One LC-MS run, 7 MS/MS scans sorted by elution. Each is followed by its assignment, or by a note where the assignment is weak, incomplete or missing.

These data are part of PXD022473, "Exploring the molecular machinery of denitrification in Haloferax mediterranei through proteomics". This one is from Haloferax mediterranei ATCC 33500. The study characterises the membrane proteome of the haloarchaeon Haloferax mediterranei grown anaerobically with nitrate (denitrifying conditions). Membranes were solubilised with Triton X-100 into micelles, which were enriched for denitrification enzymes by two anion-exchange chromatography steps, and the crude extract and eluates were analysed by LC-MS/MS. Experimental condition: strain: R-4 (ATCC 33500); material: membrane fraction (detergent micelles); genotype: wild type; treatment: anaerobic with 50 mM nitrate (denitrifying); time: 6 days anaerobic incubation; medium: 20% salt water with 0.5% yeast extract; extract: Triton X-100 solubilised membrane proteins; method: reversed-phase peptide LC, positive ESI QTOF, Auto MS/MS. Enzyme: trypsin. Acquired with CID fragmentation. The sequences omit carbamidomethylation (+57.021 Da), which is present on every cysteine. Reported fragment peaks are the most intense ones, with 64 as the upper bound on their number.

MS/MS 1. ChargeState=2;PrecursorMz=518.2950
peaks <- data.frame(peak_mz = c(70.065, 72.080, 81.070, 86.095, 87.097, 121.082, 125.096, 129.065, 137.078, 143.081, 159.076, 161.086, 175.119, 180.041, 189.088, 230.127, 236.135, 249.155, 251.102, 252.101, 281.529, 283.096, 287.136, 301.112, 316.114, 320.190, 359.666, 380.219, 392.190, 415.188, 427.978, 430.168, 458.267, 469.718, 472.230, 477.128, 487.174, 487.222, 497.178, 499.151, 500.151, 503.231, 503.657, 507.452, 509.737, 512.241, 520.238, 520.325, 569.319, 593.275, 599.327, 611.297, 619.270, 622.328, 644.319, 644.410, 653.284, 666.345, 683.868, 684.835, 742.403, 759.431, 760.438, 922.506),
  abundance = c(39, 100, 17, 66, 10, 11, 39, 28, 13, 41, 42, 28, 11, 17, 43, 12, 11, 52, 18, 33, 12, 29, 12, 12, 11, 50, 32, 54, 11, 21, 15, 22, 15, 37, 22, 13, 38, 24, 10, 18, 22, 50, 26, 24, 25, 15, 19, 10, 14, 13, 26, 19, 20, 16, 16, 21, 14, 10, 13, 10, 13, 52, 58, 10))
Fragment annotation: y1 (175.119), y5 (644.410), y6 (759.431), y6^2 (380.219), y7 (922.506), y6-NH3 (742.403), a2 (249.155), immonium V (72.080), immonium L/I (86.095)
Matches:
1. LYDVELKR, strong, 95%

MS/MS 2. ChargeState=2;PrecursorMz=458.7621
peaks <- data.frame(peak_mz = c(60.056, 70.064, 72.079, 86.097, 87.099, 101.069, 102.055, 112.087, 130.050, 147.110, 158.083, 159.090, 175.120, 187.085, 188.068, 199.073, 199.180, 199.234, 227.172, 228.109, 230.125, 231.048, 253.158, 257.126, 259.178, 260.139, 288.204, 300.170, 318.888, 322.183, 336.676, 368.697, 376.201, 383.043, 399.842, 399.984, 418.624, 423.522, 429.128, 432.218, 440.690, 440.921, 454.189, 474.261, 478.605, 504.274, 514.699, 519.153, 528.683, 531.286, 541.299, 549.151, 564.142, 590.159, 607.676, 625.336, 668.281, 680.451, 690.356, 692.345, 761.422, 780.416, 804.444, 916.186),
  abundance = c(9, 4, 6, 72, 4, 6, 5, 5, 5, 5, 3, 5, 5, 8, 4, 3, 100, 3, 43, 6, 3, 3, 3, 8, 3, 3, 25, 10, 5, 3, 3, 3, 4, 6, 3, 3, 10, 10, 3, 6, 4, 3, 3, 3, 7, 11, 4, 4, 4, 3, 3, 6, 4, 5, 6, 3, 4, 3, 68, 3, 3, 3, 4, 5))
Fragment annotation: y1 (175.120), y2 (288.204), y4 (504.274), y5 (690.356), b2 (227.172), y5-H2O^2 (336.676), a2 (199.180), int(IW) (300.170), immonium L/I (86.097), immonium R-NH3 (112.087), immonium W (159.090), immonium L/I isotope (87.099)
Matches:
1. LIWTDLR, moderate, 75%

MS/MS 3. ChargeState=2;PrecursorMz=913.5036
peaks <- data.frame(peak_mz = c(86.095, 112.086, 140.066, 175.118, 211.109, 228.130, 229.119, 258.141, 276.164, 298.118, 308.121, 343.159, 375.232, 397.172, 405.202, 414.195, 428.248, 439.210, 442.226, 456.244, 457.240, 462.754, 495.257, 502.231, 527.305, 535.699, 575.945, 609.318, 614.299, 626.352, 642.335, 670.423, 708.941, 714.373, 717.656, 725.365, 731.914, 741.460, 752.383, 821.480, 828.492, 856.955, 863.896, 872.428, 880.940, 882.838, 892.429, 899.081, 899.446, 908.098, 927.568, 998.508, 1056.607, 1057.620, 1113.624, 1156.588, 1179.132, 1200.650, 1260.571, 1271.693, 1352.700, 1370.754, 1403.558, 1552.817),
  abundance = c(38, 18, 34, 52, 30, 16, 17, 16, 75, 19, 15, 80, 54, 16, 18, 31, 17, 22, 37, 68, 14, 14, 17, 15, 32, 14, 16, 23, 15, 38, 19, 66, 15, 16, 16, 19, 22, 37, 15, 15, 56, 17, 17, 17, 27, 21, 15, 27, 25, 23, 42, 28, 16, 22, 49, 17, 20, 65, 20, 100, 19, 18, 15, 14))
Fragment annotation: y1 (175.118), y2 (276.164), y3 (375.232), y6 (670.423), y7 (741.460), y8 (828.492), y9 (927.568), y10 (1056.607), y11 (1113.624), y12 (1200.650), y13 (1271.693), y14 (1370.754), y17^2 (856.955), b2 (228.130), b3 (343.159), b4 (456.244), b6 (626.352), b9 (899.446), b10 (998.508), b12 (1156.588), b14 (1352.700), b2-NH3 (211.109), b4-NH3 (439.210), b6-NH3 (609.318), b8-H2O (752.383), a4 (428.248), int(DL) (229.119), int(NDLV) (442.226), immonium L/I (86.095), immonium R-NH3 (112.086)
Matches:
1. INDLVASGEVSAPVVVTR, very strong, 99%

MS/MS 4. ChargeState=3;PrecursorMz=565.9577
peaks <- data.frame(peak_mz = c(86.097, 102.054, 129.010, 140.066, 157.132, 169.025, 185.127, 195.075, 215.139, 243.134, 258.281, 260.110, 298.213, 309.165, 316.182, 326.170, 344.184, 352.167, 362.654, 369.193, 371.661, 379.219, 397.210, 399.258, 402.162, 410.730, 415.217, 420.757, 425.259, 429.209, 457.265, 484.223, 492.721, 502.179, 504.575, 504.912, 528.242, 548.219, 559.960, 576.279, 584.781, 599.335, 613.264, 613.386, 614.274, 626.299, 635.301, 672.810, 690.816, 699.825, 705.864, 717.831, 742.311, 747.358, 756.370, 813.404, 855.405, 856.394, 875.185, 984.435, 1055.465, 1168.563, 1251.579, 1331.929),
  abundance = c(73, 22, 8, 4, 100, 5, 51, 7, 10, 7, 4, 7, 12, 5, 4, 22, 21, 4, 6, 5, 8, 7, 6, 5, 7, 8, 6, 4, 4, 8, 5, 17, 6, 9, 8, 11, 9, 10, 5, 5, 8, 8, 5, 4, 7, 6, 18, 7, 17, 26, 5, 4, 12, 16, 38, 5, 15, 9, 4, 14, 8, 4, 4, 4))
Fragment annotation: y3 (369.193), y4 (484.223), y5 (613.264), y6 (742.311), y6^2 (371.661), y7 (855.405), y8 (984.435), y8^2 (492.721), y9 (1055.465), y9^2 (528.242), y10 (1168.563), y10^2 (584.781), y11^2 (635.301), y12^2 (699.825), y13^2 (756.370), b2 (185.127), b3 (298.213), y3-NH3 (352.167), y6-H2O^2 (362.654), y10-NH3^2 (576.279), y11-H2O (1251.579), y11-H2O^2 (626.299), y12-H2O^2 (690.816), y13-H2O^2 (747.358), a2 (157.132), prec-H2O^3 (559.960), int(TL) (215.139), int(LE) (243.134), int(ETLA) (415.217), int(ILET) (457.265), immonium L/I (86.097), immonium E (102.054)
Matches:
1. AILETLAEIEEDGHR, very strong, 99%

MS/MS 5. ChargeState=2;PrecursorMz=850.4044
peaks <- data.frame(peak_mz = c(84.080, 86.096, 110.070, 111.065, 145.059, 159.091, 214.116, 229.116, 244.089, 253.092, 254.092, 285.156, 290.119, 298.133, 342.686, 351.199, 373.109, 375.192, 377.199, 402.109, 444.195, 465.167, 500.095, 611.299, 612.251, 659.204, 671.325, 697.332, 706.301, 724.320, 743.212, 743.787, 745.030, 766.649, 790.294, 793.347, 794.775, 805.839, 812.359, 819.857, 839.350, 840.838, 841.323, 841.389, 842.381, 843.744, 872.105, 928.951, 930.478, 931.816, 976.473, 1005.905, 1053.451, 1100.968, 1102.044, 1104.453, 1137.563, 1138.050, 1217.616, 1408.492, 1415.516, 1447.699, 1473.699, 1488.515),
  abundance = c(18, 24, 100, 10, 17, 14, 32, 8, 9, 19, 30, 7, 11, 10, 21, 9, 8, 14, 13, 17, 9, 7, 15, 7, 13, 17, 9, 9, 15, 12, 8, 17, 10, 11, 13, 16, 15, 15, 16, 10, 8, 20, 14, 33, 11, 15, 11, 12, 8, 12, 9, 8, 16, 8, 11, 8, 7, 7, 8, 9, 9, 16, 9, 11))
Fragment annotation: y3 (377.199), y8 (976.473), y10 (1217.616), y12 (1447.699), b2 (253.092), b6 (724.320), b7 (839.350), b4-H2O (465.167), prec-H2O^2 (841.389), immonium L/I (86.096), immonium H (110.070)
Matches:
1. HDTEQIDELLEAMR, strong, 90%

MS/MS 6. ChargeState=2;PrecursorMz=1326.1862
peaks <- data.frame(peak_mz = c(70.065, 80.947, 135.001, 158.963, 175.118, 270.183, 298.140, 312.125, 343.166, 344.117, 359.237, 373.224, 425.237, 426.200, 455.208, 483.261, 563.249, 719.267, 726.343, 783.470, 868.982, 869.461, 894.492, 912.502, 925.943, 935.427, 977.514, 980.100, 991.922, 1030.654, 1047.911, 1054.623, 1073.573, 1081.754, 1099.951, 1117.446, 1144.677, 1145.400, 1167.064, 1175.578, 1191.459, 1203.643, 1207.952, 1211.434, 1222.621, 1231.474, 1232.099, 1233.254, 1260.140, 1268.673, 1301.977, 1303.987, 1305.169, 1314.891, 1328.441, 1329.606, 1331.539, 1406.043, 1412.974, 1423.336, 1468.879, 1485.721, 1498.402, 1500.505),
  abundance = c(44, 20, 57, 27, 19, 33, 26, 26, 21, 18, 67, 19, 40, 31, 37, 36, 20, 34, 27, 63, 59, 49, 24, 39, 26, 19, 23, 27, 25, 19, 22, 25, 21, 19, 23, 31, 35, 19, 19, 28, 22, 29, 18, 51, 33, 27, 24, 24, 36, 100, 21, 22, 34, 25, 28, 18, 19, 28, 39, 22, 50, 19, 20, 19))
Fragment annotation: y1 (175.118), y3 (359.237), y7 (783.470), y8 (912.502), y15^2 (868.982), y23^2 (1268.673), b3 (343.166), y8-H2O (894.492), y23-NH3^2 (1260.140), b7-NH3 (726.343), b17-H2O^2 (925.943), int(PVLD) (425.237), immonium P (70.065)
Matches:
1. DNLFGPVGDRPITVEEEPVLDAIR, strong, 90%

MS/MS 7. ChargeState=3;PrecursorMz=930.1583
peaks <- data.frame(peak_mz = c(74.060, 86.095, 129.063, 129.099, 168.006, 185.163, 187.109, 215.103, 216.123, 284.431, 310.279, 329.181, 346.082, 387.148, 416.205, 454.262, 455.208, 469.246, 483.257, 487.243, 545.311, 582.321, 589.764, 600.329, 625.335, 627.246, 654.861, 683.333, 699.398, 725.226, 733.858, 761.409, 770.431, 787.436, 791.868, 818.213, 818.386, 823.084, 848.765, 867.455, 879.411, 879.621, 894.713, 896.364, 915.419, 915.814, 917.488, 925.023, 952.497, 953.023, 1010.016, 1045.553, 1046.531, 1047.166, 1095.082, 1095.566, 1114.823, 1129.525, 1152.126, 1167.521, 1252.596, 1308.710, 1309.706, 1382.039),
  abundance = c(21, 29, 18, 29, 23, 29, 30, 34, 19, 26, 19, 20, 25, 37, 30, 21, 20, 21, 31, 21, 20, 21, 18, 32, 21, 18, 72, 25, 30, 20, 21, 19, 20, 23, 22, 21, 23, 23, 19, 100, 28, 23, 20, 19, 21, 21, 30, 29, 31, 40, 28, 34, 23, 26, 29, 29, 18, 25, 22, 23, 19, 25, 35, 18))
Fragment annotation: y13 (1308.710), y13^2 (654.861), y15^2 (761.409), y17^2 (867.455), y19^2 (952.497), y20^2 (1010.016), y21^2 (1045.553), y22^2 (1095.082), b2 (129.063), b5 (416.205), b6 (487.243), b7 (600.329), b8 (699.398), b9 (770.431), y11-NH3 (1095.566), b6-H2O (469.246), b7-H2O (582.321), immonium T (74.060), immonium L/I (86.095), y13 isotope (1309.706)
Matches:
1. AGSVTALVADAVPDNVPVVGAFHNLAAGR, strong, 90%